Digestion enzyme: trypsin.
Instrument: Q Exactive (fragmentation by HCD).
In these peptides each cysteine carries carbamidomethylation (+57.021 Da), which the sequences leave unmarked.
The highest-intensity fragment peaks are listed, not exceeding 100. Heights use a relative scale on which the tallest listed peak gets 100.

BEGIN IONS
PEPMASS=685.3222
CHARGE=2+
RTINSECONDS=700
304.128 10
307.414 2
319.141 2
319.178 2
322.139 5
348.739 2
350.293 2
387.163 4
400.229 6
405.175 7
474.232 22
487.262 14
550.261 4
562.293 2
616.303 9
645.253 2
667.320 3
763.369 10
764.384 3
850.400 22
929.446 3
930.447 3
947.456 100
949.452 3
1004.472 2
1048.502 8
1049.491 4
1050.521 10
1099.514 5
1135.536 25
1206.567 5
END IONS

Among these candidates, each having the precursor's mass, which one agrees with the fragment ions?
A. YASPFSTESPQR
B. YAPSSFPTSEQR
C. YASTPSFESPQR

It is C, YASTPSFESPQR. b and y ions matched to peaks: 7 for A, 2 for B and 11 for C.

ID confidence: very strong
What each peak is: b3-H2O 304.128, b3 322.139, y3 400.229, b4-H2O 405.175, y8²⁺ 474.232, y4 487.262, y5 616.303, y6 763.369, y7 850.400, y8-H2O 929.446, y8 947.456, y9 1048.502, y10 1135.536, y11 1206.567